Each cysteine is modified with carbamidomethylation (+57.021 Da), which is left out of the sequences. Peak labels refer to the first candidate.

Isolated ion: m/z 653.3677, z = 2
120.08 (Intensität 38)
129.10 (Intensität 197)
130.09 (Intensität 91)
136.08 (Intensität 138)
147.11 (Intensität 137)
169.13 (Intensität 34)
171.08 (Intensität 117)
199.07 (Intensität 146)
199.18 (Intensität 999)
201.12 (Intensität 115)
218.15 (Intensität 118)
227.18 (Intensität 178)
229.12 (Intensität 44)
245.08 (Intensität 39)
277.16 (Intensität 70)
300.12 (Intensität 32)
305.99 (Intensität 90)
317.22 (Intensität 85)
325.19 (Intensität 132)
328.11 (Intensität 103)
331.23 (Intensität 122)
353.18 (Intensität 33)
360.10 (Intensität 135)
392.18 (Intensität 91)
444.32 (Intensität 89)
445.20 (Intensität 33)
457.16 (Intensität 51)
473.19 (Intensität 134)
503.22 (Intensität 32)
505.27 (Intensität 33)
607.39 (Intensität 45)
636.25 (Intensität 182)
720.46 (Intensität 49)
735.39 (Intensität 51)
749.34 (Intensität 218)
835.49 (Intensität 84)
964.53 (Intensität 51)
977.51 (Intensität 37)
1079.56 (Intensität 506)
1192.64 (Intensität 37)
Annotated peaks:
147.11  y1 +K
218.15  y2 +A
331.23  y3 +I
444.32  y4 +L
607.39  y5 +Y
720.46  y6 +L
835.49  y7 +D
964.53  y8 +E
1079.56  y9 +D
1192.64  y10 +I
227.18  b2 +LI
129.10  y1-H2O
130.09  y1-NH3
201.12  y2-NH3
199.18  a2
229.12  ID internal
245.08  DE internal
277.16  LY internal
360.10  DED internal
392.18  DLY internal
473.19  IDED internal
505.27  DLYL internal
136.08  Y immonium
Assignment: LIDEDLYLIAK
Assignment confidence: 99%
PTMs: none | Calculated monoisotopic mass: 1304.7228 Da | Explained intensity: 71% | Bond coverage: 10 of 10 | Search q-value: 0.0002 | From protein: Uncharacterized protein (CD630_20210, Q187Z1) | Order not shown by the fragments: none

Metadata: Material from Clostridioides difficile 630 was analysed. Conditions of this sample: strain: 630; material: spores; extract: total spore proteins, urea 8 M. Protease: trypsin. Precursors were fragmented using HCD; instrument: Q Exactive HF.